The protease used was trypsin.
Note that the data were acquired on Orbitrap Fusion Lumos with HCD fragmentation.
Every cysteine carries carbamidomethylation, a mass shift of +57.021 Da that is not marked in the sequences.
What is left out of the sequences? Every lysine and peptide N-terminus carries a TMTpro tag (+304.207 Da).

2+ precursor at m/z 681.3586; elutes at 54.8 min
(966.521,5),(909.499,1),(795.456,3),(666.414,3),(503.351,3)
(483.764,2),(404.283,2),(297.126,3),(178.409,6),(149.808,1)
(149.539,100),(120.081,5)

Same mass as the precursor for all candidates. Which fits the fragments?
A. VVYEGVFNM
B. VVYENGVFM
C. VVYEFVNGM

Selected: B, VVYENGVFM. How many b and y ions match? 4 for A, 7 for B and 4 for C.

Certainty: 99%
Peak labels: 297.13 (y2), 404.28 (b1), 503.35 (b2), 666.41 (b3), 795.46 (b4), 909.50 (b5), 966.52 (b6), 120.08 (F immonium)